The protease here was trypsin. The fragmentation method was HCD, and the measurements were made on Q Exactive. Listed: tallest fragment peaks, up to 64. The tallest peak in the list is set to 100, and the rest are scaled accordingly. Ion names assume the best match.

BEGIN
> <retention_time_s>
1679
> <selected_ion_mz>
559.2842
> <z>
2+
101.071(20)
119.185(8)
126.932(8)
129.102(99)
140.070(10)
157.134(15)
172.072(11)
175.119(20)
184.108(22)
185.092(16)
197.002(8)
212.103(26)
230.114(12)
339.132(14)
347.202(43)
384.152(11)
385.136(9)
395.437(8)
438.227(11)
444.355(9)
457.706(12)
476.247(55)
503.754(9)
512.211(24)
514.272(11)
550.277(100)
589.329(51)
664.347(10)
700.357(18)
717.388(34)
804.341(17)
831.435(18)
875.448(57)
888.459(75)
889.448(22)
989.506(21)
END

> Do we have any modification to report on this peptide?
No, none.

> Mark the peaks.
101.071 → a1
172.072 → internal GN
175.119 → y1
212.103 → b2-H2O
230.114 → b2
347.202 → y3
384.152 → b4-NH3
476.247 → y4
512.211 → b5-NH3
550.277 → precursor-H2O(2+)
589.329 → y5
700.357 → y6-NH3
717.388 → y6
831.435 → y7
888.459 → y8
989.506 → y9

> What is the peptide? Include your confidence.
QTGNQIETAR (85%)

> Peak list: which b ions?
b2.

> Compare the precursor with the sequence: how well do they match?
Against the calculated m/z of 559.2835, the error is +1.3 ppm.

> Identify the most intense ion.
You are looking at precursor-H2O(2+) at m/z 550.277, which corresponds to the whole peptide after loss of water.